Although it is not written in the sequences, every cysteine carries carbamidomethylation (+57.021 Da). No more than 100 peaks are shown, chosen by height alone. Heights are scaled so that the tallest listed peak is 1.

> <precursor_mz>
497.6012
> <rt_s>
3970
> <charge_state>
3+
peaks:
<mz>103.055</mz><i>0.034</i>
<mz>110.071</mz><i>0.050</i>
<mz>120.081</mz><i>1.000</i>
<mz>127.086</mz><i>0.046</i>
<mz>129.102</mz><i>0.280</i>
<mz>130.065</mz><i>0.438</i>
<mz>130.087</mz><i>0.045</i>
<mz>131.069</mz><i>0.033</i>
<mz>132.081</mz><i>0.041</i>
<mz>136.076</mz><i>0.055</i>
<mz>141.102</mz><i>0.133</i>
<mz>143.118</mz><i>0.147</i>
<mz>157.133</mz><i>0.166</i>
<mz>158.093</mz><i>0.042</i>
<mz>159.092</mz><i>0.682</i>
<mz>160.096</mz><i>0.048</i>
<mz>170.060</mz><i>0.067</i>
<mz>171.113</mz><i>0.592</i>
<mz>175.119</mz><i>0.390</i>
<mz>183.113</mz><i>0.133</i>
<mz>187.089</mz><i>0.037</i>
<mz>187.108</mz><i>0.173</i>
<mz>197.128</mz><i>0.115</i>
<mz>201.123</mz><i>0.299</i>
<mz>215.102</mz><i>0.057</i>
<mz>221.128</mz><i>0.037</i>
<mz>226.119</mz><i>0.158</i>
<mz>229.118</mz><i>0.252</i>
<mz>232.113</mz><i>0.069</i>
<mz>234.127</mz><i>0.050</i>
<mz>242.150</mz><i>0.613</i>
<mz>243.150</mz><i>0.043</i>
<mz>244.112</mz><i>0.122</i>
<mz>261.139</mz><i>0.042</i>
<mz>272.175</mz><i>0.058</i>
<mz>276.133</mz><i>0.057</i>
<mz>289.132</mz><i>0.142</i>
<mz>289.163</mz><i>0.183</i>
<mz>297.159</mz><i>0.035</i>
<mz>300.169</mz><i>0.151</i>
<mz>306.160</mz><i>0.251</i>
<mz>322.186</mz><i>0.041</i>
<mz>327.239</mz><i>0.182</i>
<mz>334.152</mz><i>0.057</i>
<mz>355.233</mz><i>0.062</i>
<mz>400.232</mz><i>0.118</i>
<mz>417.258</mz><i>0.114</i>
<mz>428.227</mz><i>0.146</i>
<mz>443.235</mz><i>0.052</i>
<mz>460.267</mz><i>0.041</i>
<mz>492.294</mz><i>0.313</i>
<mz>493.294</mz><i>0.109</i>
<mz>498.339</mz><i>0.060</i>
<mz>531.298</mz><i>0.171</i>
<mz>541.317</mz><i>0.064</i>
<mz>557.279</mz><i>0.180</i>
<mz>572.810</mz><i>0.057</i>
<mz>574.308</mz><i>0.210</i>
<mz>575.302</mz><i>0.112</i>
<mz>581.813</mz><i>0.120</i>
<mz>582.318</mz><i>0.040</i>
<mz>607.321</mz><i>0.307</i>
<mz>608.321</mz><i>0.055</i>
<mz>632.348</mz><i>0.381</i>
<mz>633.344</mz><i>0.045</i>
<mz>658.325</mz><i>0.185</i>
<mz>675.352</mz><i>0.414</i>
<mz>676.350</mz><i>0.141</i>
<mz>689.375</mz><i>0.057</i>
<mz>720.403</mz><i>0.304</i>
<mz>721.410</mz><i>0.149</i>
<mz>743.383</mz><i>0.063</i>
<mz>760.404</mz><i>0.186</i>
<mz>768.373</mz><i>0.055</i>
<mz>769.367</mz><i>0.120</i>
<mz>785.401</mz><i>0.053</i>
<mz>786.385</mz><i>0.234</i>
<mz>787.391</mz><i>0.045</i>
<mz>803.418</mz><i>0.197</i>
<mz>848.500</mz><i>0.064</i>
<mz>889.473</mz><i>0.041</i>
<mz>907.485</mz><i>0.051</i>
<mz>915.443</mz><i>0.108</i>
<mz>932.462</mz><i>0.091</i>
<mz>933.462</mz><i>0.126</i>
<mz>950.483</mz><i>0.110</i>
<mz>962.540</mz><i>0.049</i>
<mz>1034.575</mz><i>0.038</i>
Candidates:
- LGAIWFQTNK(carb)NR (prob. 90%)
Molecular formula: C67H103N21O18; Precursor mass error: +1.9 ppm
Fragment assignments:
120.08	imm(F)
143.12	a2
158.09	y1-NH3
159.09	imm(W)
160.10	imm(W) isotope
171.11	b2
175.12	y1
242.15	b3
272.18	internal IW-CO
276.13	internal FQ
289.16	y2
300.17	internal IW
327.24	a4
355.23	b4
428.23	internal GAIW
443.24	y3-NH3
460.27	y3
541.32	b5
557.28	y4-NH3
574.31	y4
575.30	internal IWFQ
658.33	y5-NH3
675.35	y5
676.35	y5 isotope
785.40	y6-H2O
786.39	y6-NH3
787.39	y6-NH3 isotope
803.42	y6
932.46	y7-H2O
933.46	y7-NH3
950.48	y7

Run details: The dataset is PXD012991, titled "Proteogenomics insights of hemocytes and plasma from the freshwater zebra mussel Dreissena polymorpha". The specimen is from Dreissena polymorpha. The sample was digested using trypsin. Tandem mass spectra were obtained on Q Exactive.